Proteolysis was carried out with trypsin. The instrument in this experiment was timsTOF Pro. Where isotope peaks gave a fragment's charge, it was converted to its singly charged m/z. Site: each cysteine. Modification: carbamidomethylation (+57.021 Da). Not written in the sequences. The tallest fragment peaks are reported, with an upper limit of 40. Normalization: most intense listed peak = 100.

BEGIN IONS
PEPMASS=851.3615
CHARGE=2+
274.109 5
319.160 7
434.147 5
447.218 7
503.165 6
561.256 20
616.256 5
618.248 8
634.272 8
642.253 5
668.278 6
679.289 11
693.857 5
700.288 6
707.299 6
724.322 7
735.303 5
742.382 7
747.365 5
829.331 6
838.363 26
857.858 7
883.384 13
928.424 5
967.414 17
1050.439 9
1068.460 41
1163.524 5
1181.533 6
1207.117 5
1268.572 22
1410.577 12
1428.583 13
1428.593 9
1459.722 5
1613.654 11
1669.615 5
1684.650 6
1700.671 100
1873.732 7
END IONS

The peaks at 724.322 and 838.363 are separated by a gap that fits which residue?
Difference 114.041, in line with asparagine (N) (residue mass 114.043).

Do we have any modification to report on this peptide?
No.

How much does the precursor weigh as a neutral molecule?
By the relation M = (m/z − 1.00728) × 2, M is 1700.708 Da.

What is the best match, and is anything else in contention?
  SWCSLTENYNQDGK [firm, 99%]

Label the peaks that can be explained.
319.160 -> y3 | 434.147 -> b3 | 447.218 -> y4 | 503.165 -> b4-18 | 561.256 -> y5 | 616.256 -> b5-18 | 634.272 -> b5 | 707.299 -> y6-17 | 724.322 -> y6 | 735.303 -> b6 | 838.363 -> y7 | 967.414 -> y8 | 1050.439 -> y9-18 | 1068.460 -> y9 | 1163.524 -> y10-18 | 1181.533 -> y10 | 1268.572 -> y11 | 1410.577 -> y12-18 | 1428.593 -> y12